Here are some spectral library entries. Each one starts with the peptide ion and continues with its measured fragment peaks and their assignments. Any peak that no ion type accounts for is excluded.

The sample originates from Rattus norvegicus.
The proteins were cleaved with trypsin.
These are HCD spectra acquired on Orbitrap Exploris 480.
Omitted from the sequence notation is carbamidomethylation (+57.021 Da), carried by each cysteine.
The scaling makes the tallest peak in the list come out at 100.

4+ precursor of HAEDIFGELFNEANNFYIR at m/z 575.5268
    peak 120.081 / 82 F immonium
    peak 175.118 / 9 y1
    peak 209.104 / 16 b2
    peak 288.204 / 30 y2
    peak 451.264 / 51 y3
    peak 453.172 / 38 b4
    peak 538.262 / 33 a5
    peak 566.255 / 100 b5
    peak 598.333 / 27 y4
    peak 712.374 / 24 y5
    peak 713.338 / 17 b6
    peak 770.344 / 20 b7
    peak 809.395 / 19 y6-NH3
    peak 826.422 / 33 y6
    peak 897.465 / 39 y7
    peak 899.379 / 47 b8
    peak 1009.476 / 17 y8-NH3
    peak 1026.505 / 19 y8
    peak 1140.547 / 29 y9
How sure: near certain

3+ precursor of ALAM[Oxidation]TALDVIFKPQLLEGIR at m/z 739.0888
    peak 157.134 / 15 a2
    peak 185.128 / 14 b2
    peak 256.168 / 7 b3
    peak 276.171 / 6 int(FK)
    peak 328.187 / 7 int(LDV)
    peak 527.322 / 10 y9++
    peak 764.447 / 10 y13++
    peak 820.985 / 15 y14++
    peak 856.505 / 6 y15++
    peak 857.011 / 10 y15++ iso1
    peak 907.034 / 14 y16++
    peak 925.547 / 100 y8
    peak 1053.638 / 16 y9
    peak 1200.707 / 37 y10
    peak 1313.779 / 8 y11
How sure: near certain